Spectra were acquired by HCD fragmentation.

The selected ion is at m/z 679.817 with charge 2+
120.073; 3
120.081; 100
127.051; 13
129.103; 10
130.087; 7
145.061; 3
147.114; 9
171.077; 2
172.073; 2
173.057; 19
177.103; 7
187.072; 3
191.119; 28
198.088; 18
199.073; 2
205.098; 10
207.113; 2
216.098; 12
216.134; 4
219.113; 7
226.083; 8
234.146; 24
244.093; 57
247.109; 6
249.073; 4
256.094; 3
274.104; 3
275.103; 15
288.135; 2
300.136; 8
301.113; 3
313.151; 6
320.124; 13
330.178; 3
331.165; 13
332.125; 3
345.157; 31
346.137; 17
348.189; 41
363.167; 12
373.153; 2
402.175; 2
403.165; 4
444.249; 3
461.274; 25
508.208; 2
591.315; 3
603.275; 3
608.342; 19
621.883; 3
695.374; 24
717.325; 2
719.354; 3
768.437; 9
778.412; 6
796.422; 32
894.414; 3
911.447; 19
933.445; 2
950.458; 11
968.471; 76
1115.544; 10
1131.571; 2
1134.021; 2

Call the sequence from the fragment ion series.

The 2+ precursor ion, m/z 679.817, has neutral mass 1357.619 Da.

y ladder as read from the C-terminus, with water plus a proton (19.018) as the base:
y1 147.114: +128.096 = K
y2 234.146: +87.032 = S
y3 348.189: +114.043 = N
y4 461.274: +113.085 = L/I
y5 608.342: +147.068 = F
y6 695.374: +87.032 = S
y7 796.422: +101.048 = T
y8 911.447: +115.025 = D
y9 968.471: +57.024 = G
y10 1115.544: +147.073 = F
Remaining mass between the last y ion and MH+: 243.08 = a gap (could be D + Q, or E + N, or G + W, in either order)

From the N-terminus, the b series, with one proton (1.007) as its origin:
b2 173.057: +172.050 = a gap (could be D + G, in either order)
b3 244.093: +71.036 = A

These steps get as far as {172.050}AFGDTSFLNSK, leaving the gaps open. Mass does not tell L from I, so L stands for either.

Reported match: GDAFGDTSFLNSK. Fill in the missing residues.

172.050 Da is GD, whose residues add up to 172.048.
The peptide's calculated mass is 1357.615 Da.

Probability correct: 99%
Assigned peaks:
ion	m/z
y1	147.11
y2	234.15
y3	348.19
y4	461.27
y5	608.34
y6	695.37
y7	796.42
y8	911.45
y9	968.47
y10	1115.54
b2	173.06
b3	244.09
y1-H2O	129.10
y1-NH3	130.09
y2-H2O	216.13
y3-H2O	330.18
y3-NH3	331.17
y4-NH3	444.25
y5-NH3	591.32
y7-H2O	778.41
y9-H2O	950.46
b3-H2O	226.08
b4-H2O	373.15
a2	145.06
a3	216.10
internal-FG-CO	177.10
internal-DA	187.07
internal-AF-CO	191.12
internal-FG	205.10
internal-AF	219.11
internal-GDT-H2O	256.09
internal-GDT	274.10
internal-FGD	320.12
imm(F)	120.08